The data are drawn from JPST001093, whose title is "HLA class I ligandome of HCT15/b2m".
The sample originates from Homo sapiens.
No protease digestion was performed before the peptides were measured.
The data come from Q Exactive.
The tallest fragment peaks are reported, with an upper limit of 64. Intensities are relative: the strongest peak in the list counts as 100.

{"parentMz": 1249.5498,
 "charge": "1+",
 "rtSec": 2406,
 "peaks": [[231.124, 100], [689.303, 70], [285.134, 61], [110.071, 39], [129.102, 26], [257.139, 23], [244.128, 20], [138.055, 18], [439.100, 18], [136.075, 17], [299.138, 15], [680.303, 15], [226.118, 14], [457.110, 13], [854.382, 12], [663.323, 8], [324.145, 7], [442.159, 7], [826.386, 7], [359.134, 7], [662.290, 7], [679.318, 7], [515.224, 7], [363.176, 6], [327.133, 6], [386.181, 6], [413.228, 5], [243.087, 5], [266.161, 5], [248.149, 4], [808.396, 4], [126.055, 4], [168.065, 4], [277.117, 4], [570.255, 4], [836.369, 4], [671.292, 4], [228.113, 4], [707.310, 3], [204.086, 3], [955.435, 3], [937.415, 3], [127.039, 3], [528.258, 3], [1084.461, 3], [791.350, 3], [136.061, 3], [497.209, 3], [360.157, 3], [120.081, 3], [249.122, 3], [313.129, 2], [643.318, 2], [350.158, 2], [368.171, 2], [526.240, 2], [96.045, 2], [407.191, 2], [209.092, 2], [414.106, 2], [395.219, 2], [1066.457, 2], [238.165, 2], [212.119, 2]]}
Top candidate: YYDKHFTEF
Estimated probability: 0.99
Modified residues: none | Chemical formula: C61H76N12O17 | Calculated monoisotopic mass: 1248.5451 Da | Error: -2.1 ppm | Backbone bonds with an ion: 7 of 8 | Protein: V-type proton ATPase catalytic subunit A (ATP6V1A, P38606) | Taxon: Homo sapiens | Residues the ladder does not order: none
Interpreted peaks: 680.30 [y5] | 808.40 [y6] | 327.13 [b2] | 442.16 [b3] | 570.26 [b4] | 707.31 [b5] | 854.38 [b6] | 955.44 [b7] | 1084.46 [b8] | 277.12 [y2-H2O] | 662.29 [y5-H2O] | 689.30 [b5-H2O] | 836.37 [b6-H2O] | 937.42 [b7-H2O] | 1066.46 [b8-H2O] | 299.14 [a2] | 679.32 [a5] | 826.39 [a6] | 368.17 [internal HFT-H2O] | 386.18 [internal HFT] | 407.19 [internal YDK] | 413.23 [internal KHF] | 515.22 [internal HFTE] | 528.26 [internal DKHF] | 110.07 [imm. H] | 120.08 [imm. F] | 136.08 [imm. Y]